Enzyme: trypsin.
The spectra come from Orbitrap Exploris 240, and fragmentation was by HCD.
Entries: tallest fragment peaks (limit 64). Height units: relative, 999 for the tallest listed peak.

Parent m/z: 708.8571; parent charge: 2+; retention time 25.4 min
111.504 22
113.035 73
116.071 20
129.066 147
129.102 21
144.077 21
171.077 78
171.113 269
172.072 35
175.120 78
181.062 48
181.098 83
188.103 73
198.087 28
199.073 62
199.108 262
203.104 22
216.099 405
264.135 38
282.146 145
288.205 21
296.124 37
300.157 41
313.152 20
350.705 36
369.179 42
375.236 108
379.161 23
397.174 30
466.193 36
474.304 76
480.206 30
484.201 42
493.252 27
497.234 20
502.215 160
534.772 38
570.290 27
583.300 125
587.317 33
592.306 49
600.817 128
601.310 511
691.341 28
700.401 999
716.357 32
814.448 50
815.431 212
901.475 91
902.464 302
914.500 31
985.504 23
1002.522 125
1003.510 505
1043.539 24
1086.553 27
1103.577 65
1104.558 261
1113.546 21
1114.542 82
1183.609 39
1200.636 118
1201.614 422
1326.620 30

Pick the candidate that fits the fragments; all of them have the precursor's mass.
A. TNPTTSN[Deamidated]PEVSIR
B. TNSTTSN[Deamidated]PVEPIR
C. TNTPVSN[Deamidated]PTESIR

TNPTTSN[Deamidated]PEVSIR (A).

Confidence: 99%
Peak identities: int(PT-CO) 171.11; y1 175.12; int(PT-H2O) 181.10; a2 188.10; b2-H2O 198.09; b2-NH3 199.07; int(PT) 199.11; int(TT) 203.10; b2 216.10; int(PTT-H2O) 282.15; y2 288.21; b3-NH3 296.12; int(PTT) 300.16; b3 313.15; y6(2+) 350.71; y3 375.24; b4-NH3 397.17; y4 474.30; y9-H2O(2+) 493.25; b5-H2O 497.23; int(PTTSN[Deamidated]) 502.22; y11-H2O(2+) 592.31; y11(2+) 601.31; y6 700.40; y7 815.43; y8 902.46; y9-H2O 985.50; y9 1003.51; y10-H2O 1086.55; y10 1104.56; y11-H2O 1183.61; y11 1201.61